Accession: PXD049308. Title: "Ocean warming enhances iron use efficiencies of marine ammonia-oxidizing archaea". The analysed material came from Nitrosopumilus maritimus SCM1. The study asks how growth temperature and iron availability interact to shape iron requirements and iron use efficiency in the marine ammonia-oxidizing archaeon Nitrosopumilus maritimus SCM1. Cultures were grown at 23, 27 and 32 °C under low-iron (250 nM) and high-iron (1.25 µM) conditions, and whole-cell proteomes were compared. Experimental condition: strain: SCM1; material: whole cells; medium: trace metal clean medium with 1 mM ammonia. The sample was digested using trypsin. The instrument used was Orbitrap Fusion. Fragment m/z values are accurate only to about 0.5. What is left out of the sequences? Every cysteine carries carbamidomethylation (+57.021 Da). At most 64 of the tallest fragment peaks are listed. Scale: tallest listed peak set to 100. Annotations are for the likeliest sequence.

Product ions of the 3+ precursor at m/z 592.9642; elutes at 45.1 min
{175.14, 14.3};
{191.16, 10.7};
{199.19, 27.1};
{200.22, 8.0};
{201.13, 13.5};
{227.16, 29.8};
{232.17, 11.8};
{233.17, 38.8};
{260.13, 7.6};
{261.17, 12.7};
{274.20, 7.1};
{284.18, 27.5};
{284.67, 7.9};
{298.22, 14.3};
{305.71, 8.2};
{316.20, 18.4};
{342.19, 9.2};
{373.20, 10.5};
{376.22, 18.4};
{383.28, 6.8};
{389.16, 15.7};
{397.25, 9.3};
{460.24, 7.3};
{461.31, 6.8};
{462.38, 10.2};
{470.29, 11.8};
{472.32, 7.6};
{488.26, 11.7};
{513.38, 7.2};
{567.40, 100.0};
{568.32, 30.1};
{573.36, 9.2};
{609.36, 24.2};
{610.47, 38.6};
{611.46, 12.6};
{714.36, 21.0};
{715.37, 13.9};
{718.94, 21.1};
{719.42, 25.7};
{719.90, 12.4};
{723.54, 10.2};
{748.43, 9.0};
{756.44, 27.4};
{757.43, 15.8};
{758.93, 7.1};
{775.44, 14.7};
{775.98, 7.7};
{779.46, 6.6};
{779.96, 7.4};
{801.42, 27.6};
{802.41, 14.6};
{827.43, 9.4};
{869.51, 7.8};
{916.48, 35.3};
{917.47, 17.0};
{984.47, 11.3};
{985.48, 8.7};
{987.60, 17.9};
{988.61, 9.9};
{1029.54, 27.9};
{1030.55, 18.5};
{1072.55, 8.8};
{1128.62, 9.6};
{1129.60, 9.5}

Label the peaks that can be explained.
  175.14 y1
  233.17 a2
  261.17 b2
  284.18 y5++
  376.22 b3
  383.28 y3
  470.29 y4
  567.40 y5
  568.32 y5 isotope
  714.36 y6
  748.43 b6
  758.93 y13++
  801.42 y7
  802.41 y7 isotope
  916.48 y8
  917.47 y8 isotope
  1029.54 y9
  1030.55 y9 isotope
  1128.62 y10

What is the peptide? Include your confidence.
1. LFDLCVLDSFPSAHR (prob. 0.99)

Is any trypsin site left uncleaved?
No, none.

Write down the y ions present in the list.
y1, y3, y4, y5, y6, y7, y8, y9, y10 and y13.

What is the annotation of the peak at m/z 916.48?
m/z 916.48 corresponds to y8, i.e. the last 8 residues (DSFPSAHR), charge 1+.